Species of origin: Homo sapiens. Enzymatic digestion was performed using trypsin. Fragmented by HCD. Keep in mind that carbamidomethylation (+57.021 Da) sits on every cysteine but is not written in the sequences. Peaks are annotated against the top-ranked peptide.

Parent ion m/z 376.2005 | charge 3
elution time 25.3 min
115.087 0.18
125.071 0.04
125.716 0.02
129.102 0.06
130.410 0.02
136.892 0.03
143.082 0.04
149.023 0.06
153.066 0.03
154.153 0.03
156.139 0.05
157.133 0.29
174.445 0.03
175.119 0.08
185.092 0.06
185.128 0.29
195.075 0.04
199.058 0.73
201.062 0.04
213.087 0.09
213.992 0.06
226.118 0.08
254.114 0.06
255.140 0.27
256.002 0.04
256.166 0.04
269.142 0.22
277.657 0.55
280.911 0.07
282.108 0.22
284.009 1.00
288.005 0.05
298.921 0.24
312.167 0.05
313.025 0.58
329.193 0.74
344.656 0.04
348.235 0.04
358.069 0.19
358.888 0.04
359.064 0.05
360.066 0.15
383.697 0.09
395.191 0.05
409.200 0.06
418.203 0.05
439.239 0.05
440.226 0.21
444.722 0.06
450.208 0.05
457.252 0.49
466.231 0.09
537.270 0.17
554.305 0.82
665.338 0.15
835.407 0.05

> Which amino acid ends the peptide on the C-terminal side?
Residue: arginine (R).

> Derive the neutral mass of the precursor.
It is 1125.580 Da, since (m/z − 1.00728) × 3 gives that value.

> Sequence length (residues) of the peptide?
Residue count: 11.

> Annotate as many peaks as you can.
* 554.305 = y5
* 329.193 = y3
* 277.657 = y5++
* 457.252 = y4
* 185.128 = b2
* 157.133 = a2
* 269.142 = y5-NH3++
* 440.226 = y4-NH3
* 115.087 = int. AA-CO
* 665.338 = y6-H2O
* 383.697 = y7-H2O++
* 175.119 = y1
* 226.118 = int. PQ
* 439.239 = y4-H2O
* 312.167 = y3-NH3
* 256.166 = b3
* 143.082 = int. AA

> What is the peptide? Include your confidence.
LAASTEPQGPR
Confidence: 99%

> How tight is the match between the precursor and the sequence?
Taking 376.1999 as the calculated m/z, the error equals +1.6 ppm.

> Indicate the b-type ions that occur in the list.
b2 and b3.

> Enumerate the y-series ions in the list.
y1, y3, y4 and y5.